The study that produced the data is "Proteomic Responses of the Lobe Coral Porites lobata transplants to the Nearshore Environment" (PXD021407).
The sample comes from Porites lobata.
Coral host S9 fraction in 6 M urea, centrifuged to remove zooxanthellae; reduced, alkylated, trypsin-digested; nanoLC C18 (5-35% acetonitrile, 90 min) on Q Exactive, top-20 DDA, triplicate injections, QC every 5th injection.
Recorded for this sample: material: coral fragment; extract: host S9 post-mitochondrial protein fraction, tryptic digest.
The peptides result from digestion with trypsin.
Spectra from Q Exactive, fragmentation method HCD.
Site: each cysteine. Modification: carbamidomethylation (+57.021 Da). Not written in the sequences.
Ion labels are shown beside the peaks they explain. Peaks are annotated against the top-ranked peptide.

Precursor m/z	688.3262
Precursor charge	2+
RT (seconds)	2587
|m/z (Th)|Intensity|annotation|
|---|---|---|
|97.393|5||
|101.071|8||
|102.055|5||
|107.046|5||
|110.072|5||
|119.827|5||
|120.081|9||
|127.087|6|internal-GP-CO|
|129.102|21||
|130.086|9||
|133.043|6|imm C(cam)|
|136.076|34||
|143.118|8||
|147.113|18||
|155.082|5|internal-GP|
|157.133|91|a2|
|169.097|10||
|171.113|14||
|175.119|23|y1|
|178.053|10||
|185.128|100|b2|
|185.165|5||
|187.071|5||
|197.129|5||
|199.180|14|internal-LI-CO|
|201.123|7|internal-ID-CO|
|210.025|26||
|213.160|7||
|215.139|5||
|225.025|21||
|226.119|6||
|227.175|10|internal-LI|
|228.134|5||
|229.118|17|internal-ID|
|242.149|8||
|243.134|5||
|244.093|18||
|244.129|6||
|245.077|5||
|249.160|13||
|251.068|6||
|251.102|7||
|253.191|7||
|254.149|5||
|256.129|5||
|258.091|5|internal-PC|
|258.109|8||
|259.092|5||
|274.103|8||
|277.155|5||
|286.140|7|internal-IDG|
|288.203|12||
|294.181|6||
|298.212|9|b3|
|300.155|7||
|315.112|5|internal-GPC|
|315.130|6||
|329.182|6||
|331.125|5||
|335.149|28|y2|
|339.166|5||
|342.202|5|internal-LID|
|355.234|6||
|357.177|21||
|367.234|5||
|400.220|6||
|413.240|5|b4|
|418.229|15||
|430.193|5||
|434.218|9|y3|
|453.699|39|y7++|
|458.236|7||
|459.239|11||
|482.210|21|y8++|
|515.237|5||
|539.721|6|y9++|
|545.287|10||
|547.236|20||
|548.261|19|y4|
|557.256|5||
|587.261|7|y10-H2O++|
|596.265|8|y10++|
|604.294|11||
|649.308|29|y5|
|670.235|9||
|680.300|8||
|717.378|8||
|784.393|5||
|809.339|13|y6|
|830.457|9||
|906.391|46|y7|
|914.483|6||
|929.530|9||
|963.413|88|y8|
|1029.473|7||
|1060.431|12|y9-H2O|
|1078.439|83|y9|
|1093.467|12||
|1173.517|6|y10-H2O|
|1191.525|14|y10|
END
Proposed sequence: ALIDGPCTNVCR
Conf.: 99%
Modified residues: only the fixed ones
Formula: C55H94N18O19S2
Theoretical neutral mass: 1374.6384 Da
Error: -0.4 ppm
Intensity explained: 55%
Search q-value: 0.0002
Precursor neutral mass: 1374.638 Da